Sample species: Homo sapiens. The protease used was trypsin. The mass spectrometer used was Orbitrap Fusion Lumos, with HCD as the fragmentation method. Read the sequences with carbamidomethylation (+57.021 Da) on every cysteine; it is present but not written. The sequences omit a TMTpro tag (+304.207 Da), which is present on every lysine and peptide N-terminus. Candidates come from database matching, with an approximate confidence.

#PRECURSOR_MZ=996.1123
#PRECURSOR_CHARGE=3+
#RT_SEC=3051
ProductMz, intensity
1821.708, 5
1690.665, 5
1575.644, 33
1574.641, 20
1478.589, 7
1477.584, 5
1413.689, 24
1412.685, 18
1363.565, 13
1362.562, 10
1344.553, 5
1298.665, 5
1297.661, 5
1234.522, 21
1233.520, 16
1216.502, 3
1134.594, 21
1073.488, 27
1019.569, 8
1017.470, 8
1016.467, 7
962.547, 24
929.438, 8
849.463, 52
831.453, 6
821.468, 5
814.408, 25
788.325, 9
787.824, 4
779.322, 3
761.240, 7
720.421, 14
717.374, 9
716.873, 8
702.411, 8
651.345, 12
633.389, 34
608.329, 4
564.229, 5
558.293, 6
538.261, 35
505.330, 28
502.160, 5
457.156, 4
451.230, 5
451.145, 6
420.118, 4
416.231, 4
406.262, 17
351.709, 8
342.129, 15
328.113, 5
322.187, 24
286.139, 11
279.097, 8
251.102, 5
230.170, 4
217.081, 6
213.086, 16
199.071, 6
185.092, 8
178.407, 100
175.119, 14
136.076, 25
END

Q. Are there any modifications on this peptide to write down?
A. Negative.

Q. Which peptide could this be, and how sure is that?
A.
1. TVQSELGDYDPDECGSDYISEFR, 99%

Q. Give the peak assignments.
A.
Y immonium	136.076
y1	175.119
DP-CO internal	185.092
SE-H2O internal	199.071
DP internal	213.086
SE internal	217.081
DY-CO internal	251.102
DY internal	279.097
LGD internal	286.139
y2	322.187
DPD internal	328.113
PDE internal	342.129
b1	406.262
CGSD internal	420.118
GDYD internal	451.145
y3	451.230
DPDE internal	457.156
PDEC internal	502.160
b2	505.330
y4	538.261
b3	633.389
y5	651.345
b4-H2O	702.411
b4	720.421
y13++	787.824
y6	814.408
a5	821.468
b5-H2O	831.453
b5	849.463
y7	929.438
b6	962.547
y8	1016.467
y8 isotope	1017.470
b7	1019.569
y9	1073.488
b8	1134.594
y10-NH3	1216.502
y10	1233.520
y10 isotope	1234.522
b9	1297.661
b9 isotope	1298.665
y11-H2O	1344.553
y11	1362.562
y11 isotope	1363.565
b10	1412.685
b10 isotope	1413.689
y12	1477.584
y12 isotope	1478.589
y13	1574.641
y13 isotope	1575.644